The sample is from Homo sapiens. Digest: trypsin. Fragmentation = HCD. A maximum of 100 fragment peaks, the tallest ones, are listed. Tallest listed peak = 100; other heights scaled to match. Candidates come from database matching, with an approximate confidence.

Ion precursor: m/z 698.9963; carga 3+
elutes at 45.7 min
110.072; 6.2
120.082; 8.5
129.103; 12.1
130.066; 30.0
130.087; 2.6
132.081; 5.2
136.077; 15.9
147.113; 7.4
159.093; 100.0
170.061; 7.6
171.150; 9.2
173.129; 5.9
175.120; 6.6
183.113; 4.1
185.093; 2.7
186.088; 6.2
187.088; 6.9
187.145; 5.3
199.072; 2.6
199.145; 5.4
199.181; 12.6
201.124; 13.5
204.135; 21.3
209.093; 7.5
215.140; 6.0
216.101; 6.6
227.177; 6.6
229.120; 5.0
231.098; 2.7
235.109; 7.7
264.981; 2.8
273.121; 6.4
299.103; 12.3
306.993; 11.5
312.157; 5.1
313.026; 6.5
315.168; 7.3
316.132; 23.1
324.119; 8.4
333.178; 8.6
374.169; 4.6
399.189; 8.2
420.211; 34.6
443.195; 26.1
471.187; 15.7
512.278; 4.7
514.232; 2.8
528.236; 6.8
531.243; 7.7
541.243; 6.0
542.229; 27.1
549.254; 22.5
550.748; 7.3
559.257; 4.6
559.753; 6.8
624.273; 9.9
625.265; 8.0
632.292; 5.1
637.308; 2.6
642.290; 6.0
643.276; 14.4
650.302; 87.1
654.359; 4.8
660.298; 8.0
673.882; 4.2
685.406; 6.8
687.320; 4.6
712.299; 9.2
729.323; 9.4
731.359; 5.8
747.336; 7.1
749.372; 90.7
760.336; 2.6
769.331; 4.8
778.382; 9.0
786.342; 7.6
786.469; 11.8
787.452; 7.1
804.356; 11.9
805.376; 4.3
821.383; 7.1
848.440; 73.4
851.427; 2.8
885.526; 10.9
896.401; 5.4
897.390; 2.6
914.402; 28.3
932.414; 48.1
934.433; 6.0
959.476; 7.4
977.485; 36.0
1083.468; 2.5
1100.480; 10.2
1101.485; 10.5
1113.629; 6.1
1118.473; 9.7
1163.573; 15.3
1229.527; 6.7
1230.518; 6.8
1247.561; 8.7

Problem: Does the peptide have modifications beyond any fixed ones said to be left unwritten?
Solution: No, none to report.

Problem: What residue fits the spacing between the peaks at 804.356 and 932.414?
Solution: It works out to 128.058, which fits glutamine (Q) (residue mass 128.059).

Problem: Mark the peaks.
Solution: 147.113 [y1], 204.135 [y2], 333.178 [y3], 420.211 [y4], 549.254 [y5], 650.302 [y6], 749.372 [y7], 848.440 [y8], 977.485 [y9], 1163.573 [y10], 559.257 [b5], 660.298 [b6], 747.336 [b7], 804.356 [b8], 932.414 [b9], 129.103 [y1-H2O], 130.087 [y1-NH3], 315.168 [y3-H2O], 531.243 [y5-H2O], 632.292 [y6-H2O], 731.359 [y7-H2O], 959.476 [y9-H2O], 637.308 [y11-H2O++], 209.093 [b2-NH3], 324.119 [b3-NH3], 471.187 [b4-NH3], 541.243 [b5-H2O], 542.229 [b5-NH3], 642.290 [b6-H2O], 643.276 [b6-NH3], 729.323 [b7-H2O], 786.342 [b8-H2O], 914.402 [b9-H2O], 1100.480 [b10-H2O], 1229.527 [b11-H2O], 1230.518 [b11-NH3], 171.150 [int VV-CO], 173.129 [int VT-CO], 183.113 [int VT-H2O], 186.088 [int GQ], 199.145 [int VV], 201.124 [int VT], 229.120 [int EV], 231.098 [int TE], 273.121 [int SGQ], 316.132 [int WE], 374.169 [int TSGQ], 120.082 [imm(F)], 159.093 [imm(W)], 1101.485 [b10-H2O iso1]

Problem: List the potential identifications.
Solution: QPDFATSGQWEVVTESEGK
ID confidence: very strong

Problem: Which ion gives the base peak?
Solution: That's imm(W) at m/z 159.093, in other words the immonium ion of tryptophan.

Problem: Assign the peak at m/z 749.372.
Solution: The peak at m/z 749.372 is assigned to y7, which represents the last 7 residues (VTESEGK), charge 1+.

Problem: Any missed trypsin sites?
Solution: None present.

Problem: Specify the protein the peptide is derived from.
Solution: Flavin-containing monooxygenase 5 (FMO5, P49326), residues 117 to 135.